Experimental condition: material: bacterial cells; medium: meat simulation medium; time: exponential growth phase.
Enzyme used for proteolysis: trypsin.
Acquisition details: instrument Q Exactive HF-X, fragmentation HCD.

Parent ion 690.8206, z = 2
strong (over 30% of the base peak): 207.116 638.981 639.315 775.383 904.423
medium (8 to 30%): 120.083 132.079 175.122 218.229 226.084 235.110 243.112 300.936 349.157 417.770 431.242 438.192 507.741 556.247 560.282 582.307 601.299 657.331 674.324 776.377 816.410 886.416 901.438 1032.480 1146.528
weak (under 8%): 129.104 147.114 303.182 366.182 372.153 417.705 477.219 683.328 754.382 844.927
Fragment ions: [(175.12, "y1"), (303.18, "y2"), (431.24, "y3"), (560.28, "y4"), (674.32, "y5"), (775.38, "y6"), (904.42, "y7"), (1032.48, "y8"), (1146.53, "y9"), (235.11, "b2"), (349.16, "b3"), (477.22, "b4"), (886.42, "y7-H2O"), (507.74, "y8-H2O²⁺"), (207.12, "a2"), (243.11, "internal NQ"), (372.15, "internal NQE"), (120.08, "imm F")]
Candidates, best first:
* SFNQETNEQQR, probability 0.99
Formula: C55H85N19O23; Calculated monoisotopic mass: 1379.6066 Da; Share of listed intensity explained: 53%; Bond coverage: 9 of 10; Neutral mass: 1379.627 Da; Order taken from the database: S1-F2